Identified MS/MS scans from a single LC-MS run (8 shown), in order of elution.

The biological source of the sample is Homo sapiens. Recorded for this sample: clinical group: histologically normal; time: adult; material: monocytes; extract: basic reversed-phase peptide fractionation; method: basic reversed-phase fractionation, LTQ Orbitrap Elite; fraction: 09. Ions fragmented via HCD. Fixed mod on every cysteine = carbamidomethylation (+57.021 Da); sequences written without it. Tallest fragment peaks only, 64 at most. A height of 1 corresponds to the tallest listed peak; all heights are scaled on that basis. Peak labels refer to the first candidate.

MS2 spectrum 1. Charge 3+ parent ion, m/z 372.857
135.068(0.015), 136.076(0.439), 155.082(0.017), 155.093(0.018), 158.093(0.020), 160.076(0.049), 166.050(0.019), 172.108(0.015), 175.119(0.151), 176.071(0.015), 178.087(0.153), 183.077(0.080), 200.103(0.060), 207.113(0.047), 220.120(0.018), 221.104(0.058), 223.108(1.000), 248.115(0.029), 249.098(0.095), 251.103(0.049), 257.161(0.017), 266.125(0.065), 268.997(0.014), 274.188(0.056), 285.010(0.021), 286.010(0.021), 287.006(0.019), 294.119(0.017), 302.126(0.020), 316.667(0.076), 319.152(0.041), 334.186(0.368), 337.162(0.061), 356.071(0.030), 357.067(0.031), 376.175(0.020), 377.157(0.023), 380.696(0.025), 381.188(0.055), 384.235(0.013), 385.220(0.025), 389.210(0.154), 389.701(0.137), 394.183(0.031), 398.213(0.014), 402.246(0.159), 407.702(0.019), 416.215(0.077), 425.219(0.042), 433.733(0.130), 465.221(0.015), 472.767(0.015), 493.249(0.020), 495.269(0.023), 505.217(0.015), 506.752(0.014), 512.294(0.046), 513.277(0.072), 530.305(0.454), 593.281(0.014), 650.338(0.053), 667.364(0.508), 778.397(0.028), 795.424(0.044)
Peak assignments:
| m/z | ion |
|---|---|
| 223.108 | a2 |
| 667.364 | y5 |
| 530.305 | y4 |
| 136.076 | imm(Y) |
| 334.186 | y5^2 |
| 402.246 | y3 |
| 175.119 | y1 |
| 389.701 | y6-NH3^2 |
| 433.733 | y7^2 |
| 513.277 | y4-NH3 |
| 266.125 | int(QH) |
| 337.162 | int(AQH) |
| 200.103 | int(AQ) |
| 274.188 | y2 |
| 650.338 | y5-NH3 |
| 251.103 | b2 |
| 512.294 | y4-H2O |
| 795.424 | y6 |
| 425.219 | y7-NH3^2 |
| 394.183 | int(QHQ) |
| 778.397 | y6-NH3 |
| 385.220 | y3-NH3 |
| 158.093 | y1-NH3 |
| 493.249 | int(HQQV) |
| 257.161 | y2-NH3 |
| 172.108 | int(AQ-CO) |
| 465.221 | int(AQHQ) |
| 398.213 | y6^2 |
| 506.752 | y8-NH3^2 |
| 384.235 | y3-H2O |
ID: SYAQHQQVR (confident)

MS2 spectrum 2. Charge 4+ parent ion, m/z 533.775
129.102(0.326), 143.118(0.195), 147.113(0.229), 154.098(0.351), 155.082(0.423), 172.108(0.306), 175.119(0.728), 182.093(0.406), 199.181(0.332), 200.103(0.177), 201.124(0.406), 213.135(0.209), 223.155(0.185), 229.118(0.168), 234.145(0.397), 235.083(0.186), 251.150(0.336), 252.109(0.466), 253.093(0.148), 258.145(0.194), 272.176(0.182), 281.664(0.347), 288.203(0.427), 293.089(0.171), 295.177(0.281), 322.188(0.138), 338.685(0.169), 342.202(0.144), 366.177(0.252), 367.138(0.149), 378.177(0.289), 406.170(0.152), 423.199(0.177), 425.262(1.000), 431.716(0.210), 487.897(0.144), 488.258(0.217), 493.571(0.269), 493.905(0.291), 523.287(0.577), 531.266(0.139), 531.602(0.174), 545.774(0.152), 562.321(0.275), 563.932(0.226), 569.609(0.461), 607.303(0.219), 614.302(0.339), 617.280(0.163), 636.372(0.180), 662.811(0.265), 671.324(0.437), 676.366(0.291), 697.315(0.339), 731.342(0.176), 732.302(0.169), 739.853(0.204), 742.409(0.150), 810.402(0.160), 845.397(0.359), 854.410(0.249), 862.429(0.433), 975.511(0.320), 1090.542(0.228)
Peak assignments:
| m/z | ion |
|---|---|
| 425.262 | y3 |
| 175.119 | y1 |
| 523.287 | b5-H2O |
| 252.109 | int(HN) |
| 569.609 | y14^3 |
| 671.324 | y11^2 |
| 862.429 | y7 |
| 288.203 | y2 |
| 182.093 | b2-H2O |
| 201.124 | int(ID-CO) |
| 845.397 | y7-NH3 |
| 281.664 | y4^2 |
| 614.302 | y10^2 |
| 251.150 | int(LH) |
| 975.511 | y8 |
| 172.108 | a2 |
| 493.905 | y12^3 M+1 |
| 676.366 | y5 |
| 295.177 | b3-H2O |
| 562.321 | y4 |
| 493.571 | y12^3 |
| 662.811 | y11-NH3^2 |
| 366.177 | int(DLH) |
| 854.410 | b15^2 |
| 1090.542 | y9 |
| 607.303 | y15^3 |
| 488.258 | y8^2 |
| 431.716 | y7^2 |
| 213.135 | y3^2 |
| 739.853 | y12^2 |
| 223.155 | int(LH-CO) |
| 636.372 | b6-H2O |
| 423.199 | int(HDLG) |
| 200.103 | b2 |
| 731.342 | y12-NH3^2 |
| 531.602 | y13^3 M+1 |
| 338.685 | y5^2 |
| 229.118 | int(ID) |
| 545.774 | y9^2 |
| 367.138 | int(NHD) |
| 253.093 | int(HD) |
| 342.202 | int(LID) |
| 531.266 | y13^3 |
ID: QALIDLHNHDLGENHHLR (confident)

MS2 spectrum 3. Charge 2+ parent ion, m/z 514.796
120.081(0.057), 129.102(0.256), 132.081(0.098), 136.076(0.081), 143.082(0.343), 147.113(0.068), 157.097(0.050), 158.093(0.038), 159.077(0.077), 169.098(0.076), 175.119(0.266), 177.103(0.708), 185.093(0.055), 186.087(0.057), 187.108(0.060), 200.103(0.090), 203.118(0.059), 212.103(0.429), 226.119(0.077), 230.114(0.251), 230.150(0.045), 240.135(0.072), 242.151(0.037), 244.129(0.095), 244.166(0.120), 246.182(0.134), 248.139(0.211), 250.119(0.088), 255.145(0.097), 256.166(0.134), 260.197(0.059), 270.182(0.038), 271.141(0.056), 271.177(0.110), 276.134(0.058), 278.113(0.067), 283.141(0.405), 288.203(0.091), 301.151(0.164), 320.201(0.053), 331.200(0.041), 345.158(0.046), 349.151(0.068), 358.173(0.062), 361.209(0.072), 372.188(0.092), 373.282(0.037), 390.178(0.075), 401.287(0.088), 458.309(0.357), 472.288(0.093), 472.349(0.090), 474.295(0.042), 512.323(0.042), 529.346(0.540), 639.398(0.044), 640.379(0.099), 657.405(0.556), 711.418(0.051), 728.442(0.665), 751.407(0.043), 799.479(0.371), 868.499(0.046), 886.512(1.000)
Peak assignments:
| m/z | ion |
|---|---|
| 886.512 | y9 |
| 728.442 | y7 |
| 657.405 | y6 |
| 529.346 | y5 |
| 212.103 | b2-H2O |
| 283.141 | b3-H2O |
| 799.479 | y8 |
| 458.309 | y4 |
| 143.082 | b1 |
| 175.119 | y1 |
| 230.114 | b2 |
| 301.151 | b3 |
| 271.177 | y2-NH3 |
| 640.379 | y6-NH3 |
| 372.188 | b4 |
| 288.203 | y2 |
| 200.103 | int(AQ) |
| 401.287 | y3 |
| 159.077 | int(SA) |
| 358.173 | int(SAAQ) |
| 271.141 | int(AAQ) |
| 711.418 | y7-NH3 |
| 868.499 | y9-H2O |
| 512.323 | y5-NH3 |
| 158.093 | y1-NH3 |
| 242.151 | int(AGL) |
ID: [Carbamyl]-VSAAQAGLLR (confident)

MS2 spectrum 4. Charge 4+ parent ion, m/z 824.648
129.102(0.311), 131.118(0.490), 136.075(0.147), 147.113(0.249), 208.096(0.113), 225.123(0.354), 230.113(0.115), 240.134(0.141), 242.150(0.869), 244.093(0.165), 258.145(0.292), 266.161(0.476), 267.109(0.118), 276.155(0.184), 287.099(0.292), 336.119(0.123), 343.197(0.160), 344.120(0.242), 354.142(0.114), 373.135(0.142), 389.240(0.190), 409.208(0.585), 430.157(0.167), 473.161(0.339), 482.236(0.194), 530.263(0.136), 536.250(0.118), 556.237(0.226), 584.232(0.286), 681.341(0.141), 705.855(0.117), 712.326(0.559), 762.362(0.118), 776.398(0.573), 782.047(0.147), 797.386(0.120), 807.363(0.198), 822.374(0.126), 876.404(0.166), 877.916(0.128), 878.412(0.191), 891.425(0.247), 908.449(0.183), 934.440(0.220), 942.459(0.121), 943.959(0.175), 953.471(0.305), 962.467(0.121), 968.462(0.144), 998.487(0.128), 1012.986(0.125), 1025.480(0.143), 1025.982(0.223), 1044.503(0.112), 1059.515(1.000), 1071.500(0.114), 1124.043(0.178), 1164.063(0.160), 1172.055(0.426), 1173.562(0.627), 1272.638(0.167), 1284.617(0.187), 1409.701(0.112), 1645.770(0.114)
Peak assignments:
| m/z | ion |
|---|---|
| 1059.515 | y10 |
| 242.150 | b2 |
| 1173.562 | y11 |
| 409.208 | int(PPVN[Deamidated]) |
| 776.398 | y7 |
| 266.161 | int(HK) |
| 1172.055 | y22^2 |
| 225.123 | b2-NH3 |
| 129.102 | y1-H2O |
| 953.471 | b8 |
| 258.145 | y2-H2O |
| 147.113 | y1 |
| 891.425 | y8 |
| 1025.982 | y19^2 M+1 |
| 807.363 | b7-H2O |
| 482.236 | int(SEHK) |
| 389.240 | y3 |
| 276.155 | y2 |
| 943.959 | b17^2 |
| 1272.638 | y12 |
| 244.093 | int(ADG) |
| 343.197 | b3 |
| 136.075 | imm(Y) |
| 1025.480 | y19^2 |
| 681.341 | b12^2 |
| 530.263 | y10^2 |
| 962.467 | y9 |
| 267.109 | int(EH) |
| 230.113 | int(QT) |
| 354.142 | int(SEH) |
| 1409.701 | y13 |
ID: IQTESEHKPPVN[Deamidated]GSYFAHVNPADGGCLLEK (confident)

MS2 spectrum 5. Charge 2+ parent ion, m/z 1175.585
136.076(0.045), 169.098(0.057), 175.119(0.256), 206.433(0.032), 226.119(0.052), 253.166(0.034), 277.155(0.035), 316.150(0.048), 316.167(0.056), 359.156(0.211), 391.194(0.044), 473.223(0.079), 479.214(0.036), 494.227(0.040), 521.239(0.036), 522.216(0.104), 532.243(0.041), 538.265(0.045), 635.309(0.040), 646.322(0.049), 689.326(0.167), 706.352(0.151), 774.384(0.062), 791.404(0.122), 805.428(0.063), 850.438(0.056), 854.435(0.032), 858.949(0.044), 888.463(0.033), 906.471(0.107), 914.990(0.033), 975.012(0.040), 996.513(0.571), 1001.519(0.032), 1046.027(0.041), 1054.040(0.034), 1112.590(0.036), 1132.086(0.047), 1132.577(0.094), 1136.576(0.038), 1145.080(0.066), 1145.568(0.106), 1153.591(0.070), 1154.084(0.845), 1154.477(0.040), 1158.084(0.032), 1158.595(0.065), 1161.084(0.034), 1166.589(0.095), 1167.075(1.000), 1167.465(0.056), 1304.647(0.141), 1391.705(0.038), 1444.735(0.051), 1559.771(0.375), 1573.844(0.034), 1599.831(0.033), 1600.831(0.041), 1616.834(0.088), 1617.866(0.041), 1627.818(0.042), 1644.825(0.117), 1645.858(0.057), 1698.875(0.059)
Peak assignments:
| m/z | ion |
|---|---|
| 1167.075 | precursor-NH3^2 |
| 996.513 | y18^2 |
| 1559.771 | y15 |
| 175.119 | y1 |
| 359.156 | b3 |
| 689.326 | y6-NH3 |
| 706.352 | y6 |
| 1304.647 | y12 |
| 791.404 | b6 |
| 1644.825 | b15 |
| 906.471 | y8 |
| 522.216 | b4 |
| 1166.589 | precursor-H2O^2 |
| 1616.834 | a15 |
| 805.428 | y7 |
| 774.384 | b6-NH3 |
| 1698.875 | y16-NH3 |
| 169.098 | int(PA) |
| 316.167 | int(PAF) |
| 226.119 | b2-H2O |
| 1444.735 | b13 |
| 538.265 | y4 |
| 136.076 | imm(Y) |
| 391.194 | y3 |
| 1627.818 | b15-NH3 |
| 532.243 | int(PAFSE) |
| 494.227 | a4 |
| 635.309 | b5 |
| 1391.705 | y13 |
| 1136.576 | y10 |
| 521.239 | y4-NH3 |
| 277.155 | int(YI) |
| 1054.040 | y19^2 |
| 914.990 | y17^2 |
| 888.463 | b7 |
ID: [Carbamyl]-TVDYIRPASPATETVPAFSER (confident)

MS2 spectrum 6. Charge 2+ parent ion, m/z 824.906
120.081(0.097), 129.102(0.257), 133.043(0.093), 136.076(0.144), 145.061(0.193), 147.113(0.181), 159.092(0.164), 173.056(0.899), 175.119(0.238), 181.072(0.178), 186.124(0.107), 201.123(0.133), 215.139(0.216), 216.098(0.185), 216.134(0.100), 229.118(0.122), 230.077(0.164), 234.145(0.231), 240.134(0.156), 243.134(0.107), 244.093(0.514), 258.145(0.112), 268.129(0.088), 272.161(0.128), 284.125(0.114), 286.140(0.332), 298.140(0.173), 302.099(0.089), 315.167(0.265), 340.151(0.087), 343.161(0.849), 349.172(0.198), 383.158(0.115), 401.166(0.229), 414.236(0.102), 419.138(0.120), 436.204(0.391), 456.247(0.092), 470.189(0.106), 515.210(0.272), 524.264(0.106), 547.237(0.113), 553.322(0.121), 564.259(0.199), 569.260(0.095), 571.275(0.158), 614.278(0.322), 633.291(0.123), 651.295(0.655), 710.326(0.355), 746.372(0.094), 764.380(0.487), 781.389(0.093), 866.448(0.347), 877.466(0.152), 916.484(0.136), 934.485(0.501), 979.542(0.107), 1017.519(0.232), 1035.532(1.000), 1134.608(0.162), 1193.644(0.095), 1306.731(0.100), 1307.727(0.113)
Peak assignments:
| m/z | ion |
|---|---|
| 1035.532 | y10 |
| 173.056 | b1 |
| 343.161 | int(LDN) |
| 651.295 | y6 |
| 934.485 | y9 |
| 764.380 | y7 |
| 436.204 | y4 |
| 286.140 | b2 |
| 614.278 | b5 |
| 515.210 | b4 |
| 315.167 | int(NVT) |
| 129.102 | y1-H2O |
| 1017.519 | y10-H2O |
| 234.145 | y2 |
| 401.166 | b3 |
| 564.259 | y5 |
| 349.172 | y3 |
| 145.061 | a1 |
| 216.098 | int(SQ) |
| 147.113 | y1 |
| 230.077 | int(DN) |
| 1134.608 | y11 |
| 877.466 | y8 |
| 201.123 | int(VT) |
| 272.161 | int(TGL) |
| 633.291 | y6-H2O |
| 229.118 | int(LD) |
| 383.158 | b3-H2O |
| 547.237 | y5-NH3 |
| 258.145 | a2 |
| 216.134 | y2-H2O |
| 746.372 | y7-H2O |
| 268.129 | b2-H2O |
ID: [Carbamyl]-ELDNVTGLLSQSDSK (confident)

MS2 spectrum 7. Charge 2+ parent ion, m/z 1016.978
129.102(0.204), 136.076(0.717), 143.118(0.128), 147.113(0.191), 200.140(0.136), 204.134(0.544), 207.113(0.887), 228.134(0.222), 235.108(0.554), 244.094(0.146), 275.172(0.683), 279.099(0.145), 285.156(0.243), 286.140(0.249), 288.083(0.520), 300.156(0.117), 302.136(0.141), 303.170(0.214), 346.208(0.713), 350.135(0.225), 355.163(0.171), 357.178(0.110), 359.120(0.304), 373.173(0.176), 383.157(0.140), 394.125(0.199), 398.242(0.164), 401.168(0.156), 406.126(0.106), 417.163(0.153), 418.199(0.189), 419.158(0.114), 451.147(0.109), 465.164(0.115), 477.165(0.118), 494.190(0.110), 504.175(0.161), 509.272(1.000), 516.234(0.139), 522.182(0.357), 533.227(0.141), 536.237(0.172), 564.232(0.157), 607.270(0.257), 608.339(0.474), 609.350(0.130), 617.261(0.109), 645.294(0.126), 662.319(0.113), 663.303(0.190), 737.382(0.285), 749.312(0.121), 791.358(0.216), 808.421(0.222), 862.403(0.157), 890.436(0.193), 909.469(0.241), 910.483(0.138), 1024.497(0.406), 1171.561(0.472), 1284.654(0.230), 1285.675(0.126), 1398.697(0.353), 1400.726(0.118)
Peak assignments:
| m/z | ion |
|---|---|
| 509.272 | y5 |
| 207.113 | a2 |
| 136.076 | imm(Y) |
| 346.208 | y4 |
| 275.172 | y3 |
| 235.108 | b2 |
| 204.134 | y2 |
| 288.083 | int(DN[Deamidated]G) |
| 608.339 | y6 |
| 1171.561 | y11 |
| 1024.497 | y10 |
| 522.182 | b5 |
| 1398.697 | y13 |
| 737.382 | y7 |
| 286.140 | int(N[Deamidated]GI) |
| 285.156 | int(GIN) |
| 909.469 | y9 |
| 1284.654 | y12 |
| 350.135 | b3 |
| 808.421 | y8 |
| 228.134 | int(IN) |
| 129.102 | y1-H2O |
| 394.125 | int(YDN[Deamidated]) |
| 147.113 | y1 |
| 398.242 | int(GINL) |
| 504.175 | b5-H2O |
| 862.403 | b8 |
| 401.168 | int(DN[Deamidated]GI) |
| 417.163 | int(DTAE) |
| 279.099 | int(YD) |
| 302.136 | int(TAE) |
| 200.140 | int(IN-CO) |
| 749.312 | b7 |
| 300.156 | int(AEV) |
| 465.164 | b4 |
| 494.190 | a5 |
| 451.147 | int(YDN[Deamidated]G) |
| 617.261 | b6-H2O |
ID: AYDN[Deamidated]GINLFDTAEVYAAGK (confident)

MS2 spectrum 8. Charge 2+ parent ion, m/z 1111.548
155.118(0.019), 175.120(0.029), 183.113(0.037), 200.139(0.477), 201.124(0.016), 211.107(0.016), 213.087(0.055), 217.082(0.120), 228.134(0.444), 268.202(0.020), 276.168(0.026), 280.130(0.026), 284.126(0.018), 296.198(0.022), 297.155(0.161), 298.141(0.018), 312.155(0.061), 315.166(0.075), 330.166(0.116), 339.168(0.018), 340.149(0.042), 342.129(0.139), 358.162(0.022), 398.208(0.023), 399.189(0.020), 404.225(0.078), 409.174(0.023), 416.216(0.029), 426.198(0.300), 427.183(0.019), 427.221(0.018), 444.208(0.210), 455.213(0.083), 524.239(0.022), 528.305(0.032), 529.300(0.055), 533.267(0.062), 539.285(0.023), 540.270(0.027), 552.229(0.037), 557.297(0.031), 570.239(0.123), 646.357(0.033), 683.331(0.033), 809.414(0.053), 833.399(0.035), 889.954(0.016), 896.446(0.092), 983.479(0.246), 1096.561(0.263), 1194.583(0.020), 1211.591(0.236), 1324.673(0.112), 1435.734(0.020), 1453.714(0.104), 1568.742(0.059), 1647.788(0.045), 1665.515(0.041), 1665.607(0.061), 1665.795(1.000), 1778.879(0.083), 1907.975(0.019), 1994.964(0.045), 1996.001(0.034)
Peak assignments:
| m/z | ion |
|---|---|
| 1665.795 | y14 |
| 200.139 | a2 |
| 228.134 | b2 |
| 426.198 | b4-H2O |
| 1096.561 | y9 |
| 983.479 | y8 |
| 1211.591 | y10 |
| 444.208 | b4 |
| 297.155 | b3-H2O |
| 342.129 | int(PDE) |
| 570.239 | int(PDEID) |
| 217.082 | int(SE) |
| 330.166 | int(ISE) |
| 1324.673 | y11 |
| 1453.714 | y12 |
| 896.446 | y7 |
| 455.213 | int(ELPD) |
| 1778.879 | y15 |
| 404.225 | y3 |
| 315.166 | b3 |
| 533.267 | y4 |
| 312.155 | int(ISE-H2O) |
| 1568.742 | y13 |
| 213.087 | int(PD) |
| 529.300 | a5 |
| 809.414 | y6 |
| 1994.964 | y17 |
| 1647.788 | y14-H2O |
| 340.149 | int(DEI-H2O) |
| 183.113 | int(IS-H2O) |
| 833.399 | y14^2 |
| 646.357 | y5 |
| 557.297 | b5 |
| 416.216 | a4 |
| 175.120 | y1 |
| 540.270 | b5-NH3 |
| 276.168 | y2 |
| 539.285 | b5-H2O |
| 358.162 | int(DEI) |
| 427.183 | b4-NH3 |
| 427.221 | int(SELP) |
| 298.141 | b3-NH3 |
| 201.124 | int(IS) |
| 211.107 | b2-NH3 |
ID: NISELPDEIDISSYIEQTR (confident)